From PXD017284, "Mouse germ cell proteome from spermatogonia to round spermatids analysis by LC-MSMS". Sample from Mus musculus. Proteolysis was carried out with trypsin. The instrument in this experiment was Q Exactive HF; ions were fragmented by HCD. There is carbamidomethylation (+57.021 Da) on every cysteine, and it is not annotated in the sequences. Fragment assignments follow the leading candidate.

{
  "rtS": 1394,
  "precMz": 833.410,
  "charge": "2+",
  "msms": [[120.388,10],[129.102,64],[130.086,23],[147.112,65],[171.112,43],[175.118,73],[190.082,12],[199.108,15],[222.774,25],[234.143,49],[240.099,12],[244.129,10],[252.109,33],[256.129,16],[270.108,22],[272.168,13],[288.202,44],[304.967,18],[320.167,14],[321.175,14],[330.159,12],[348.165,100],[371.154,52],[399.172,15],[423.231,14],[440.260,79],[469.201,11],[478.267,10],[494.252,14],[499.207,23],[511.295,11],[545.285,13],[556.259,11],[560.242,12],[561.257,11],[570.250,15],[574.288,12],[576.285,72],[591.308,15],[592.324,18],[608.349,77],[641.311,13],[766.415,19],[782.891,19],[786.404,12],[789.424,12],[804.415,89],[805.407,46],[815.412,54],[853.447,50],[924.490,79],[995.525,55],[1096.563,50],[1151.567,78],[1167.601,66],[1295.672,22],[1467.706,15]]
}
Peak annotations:
| m/z | ion |
|---|---|
| 175.118 | y1 |
| 440.260 | y4 |
| 511.295 | y5 |
| 608.349 | y6 |
| 766.415 | y8 |
| 853.447 | y9 |
| 924.490 | y10 |
| 995.525 | y11 |
| 1096.563 | y12 |
| 1167.601 | y13 |
| 1295.672 | y14 |
| 1467.706 | y16 |
| 782.891 | y17++ |
| 199.108 | b2 |
| 256.129 | b3 |
| 371.154 | b4 |
| 499.207 | b5 |
| 570.250 | b6 |
| 423.231 | y4-NH3 |
| 171.112 | a2 |
| 244.129 | internal ATA |
| 270.108 | internal PGN(deam) |
| 469.201 | internal PGN(deam)QA |
Possible sequences:
* TPGN(deam)QATAASGTPAPPAR - 98%
Modified residues: deamidation on N4; Elemental formula: C69H112N22O26; Explained intensity: 45%; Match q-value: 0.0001; Observed mass: 1664.805 Da; Residues the ladder does not order: G11-T12, P15-A17